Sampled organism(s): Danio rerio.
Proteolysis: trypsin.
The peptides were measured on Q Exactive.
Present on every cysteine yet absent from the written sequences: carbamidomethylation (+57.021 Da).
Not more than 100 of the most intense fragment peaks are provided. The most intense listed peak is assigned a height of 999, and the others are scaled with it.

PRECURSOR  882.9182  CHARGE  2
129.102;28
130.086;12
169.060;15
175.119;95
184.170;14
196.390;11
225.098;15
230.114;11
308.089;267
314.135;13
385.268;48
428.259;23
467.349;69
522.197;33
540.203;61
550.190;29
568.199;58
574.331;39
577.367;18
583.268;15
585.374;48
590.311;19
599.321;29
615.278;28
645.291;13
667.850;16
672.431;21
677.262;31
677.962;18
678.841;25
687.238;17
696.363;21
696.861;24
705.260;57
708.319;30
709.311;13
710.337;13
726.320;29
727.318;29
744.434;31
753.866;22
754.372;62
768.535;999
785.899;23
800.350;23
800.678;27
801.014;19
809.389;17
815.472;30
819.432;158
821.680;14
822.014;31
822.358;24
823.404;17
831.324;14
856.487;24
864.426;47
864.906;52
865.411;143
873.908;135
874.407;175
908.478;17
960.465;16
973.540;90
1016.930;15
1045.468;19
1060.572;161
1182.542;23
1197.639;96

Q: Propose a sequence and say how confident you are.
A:
1. EEDGHHSGTAGLGGTAIR (99%)

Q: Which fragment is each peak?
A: 874.407 p-NH3(2+), 1060.572 y12, 873.908 p-H2O(2+), 1197.639 y13, 175.119 y1, 973.540 y11, 540.203 a5, 568.199 b5, 705.260 b6, 574.331 y6, 744.434 y8, 677.262 a6, 815.472 y9, 599.321 y13(2+), 550.190 b5-H2O, 696.861 y15(2+) iso1, 753.866 y16(2+), 696.363 y15(2+), 590.311 y13-H2O(2+), 809.389 y17-H2O(2+), 667.850 y14(2+), 230.114 internal GTA

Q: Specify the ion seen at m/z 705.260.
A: The ion at m/z 705.260 is b6, corresponding to the first 6 residues (EEDGHH), charge 1+.